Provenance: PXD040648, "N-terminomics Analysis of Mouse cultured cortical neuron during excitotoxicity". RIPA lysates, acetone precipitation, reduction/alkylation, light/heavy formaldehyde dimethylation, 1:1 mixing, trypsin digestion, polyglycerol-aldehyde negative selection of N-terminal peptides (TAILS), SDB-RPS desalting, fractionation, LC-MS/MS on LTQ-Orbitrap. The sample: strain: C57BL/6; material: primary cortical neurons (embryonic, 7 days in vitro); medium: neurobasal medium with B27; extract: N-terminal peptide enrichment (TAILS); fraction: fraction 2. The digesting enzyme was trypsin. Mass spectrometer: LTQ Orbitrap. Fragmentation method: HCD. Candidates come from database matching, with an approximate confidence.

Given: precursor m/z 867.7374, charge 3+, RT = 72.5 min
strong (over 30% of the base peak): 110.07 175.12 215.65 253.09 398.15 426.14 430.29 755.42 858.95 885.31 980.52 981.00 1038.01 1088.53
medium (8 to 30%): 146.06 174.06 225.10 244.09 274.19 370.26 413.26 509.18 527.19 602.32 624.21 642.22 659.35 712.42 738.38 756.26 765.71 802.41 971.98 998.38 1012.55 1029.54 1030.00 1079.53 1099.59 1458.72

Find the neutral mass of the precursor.
2600.190 Da = 3 × (m/z − 1.00728).

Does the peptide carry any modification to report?
Yes, specifically acetylation on the N-terminus.

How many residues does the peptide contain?
Residues: 24.

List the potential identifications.
(+42.01)-MDHTDNELQGTNSSGSLGGLDVRR (0.99)

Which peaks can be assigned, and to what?
110.07 → Imm-H
146.06 → a1
174.06 → b1
175.12 → y1
215.65 → y3++
225.10 → int DH-CO
244.09 → int NE
253.09 → int DH
398.15 → a3
413.26 → y3-NH3
426.14 → b3
430.29 → y3
509.18 → b4-H2O
527.19 → b4
602.32 → y12++
624.21 → b5-H2O
642.22 → b5
659.35 → y13++
738.38 → y15++
755.42 → y7-NH3
756.26 → b6
802.41 → y16++
858.95 → y17++
885.31 → b7
971.98 → y19-NH3++
998.38 → b8
1012.55 → y10-NH3
1038.01 → y20++
1079.53 → y21-H2O++
1088.53 → y21++
1099.59 → y11-NH3
1458.72 → y15-NH3

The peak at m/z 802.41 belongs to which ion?
For m/z 802.41, the assignment is y16++: the last 16 residues (QGTNSSGSLGGLDVRR), charge 2+.

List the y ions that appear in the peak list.
y1, y3, y12, y13, y15, y16, y17, y20 and y21.

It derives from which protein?
E3 ubiquitin-protein ligase Hakai (Cbll1, Q9JIY2), residues 1 to 24.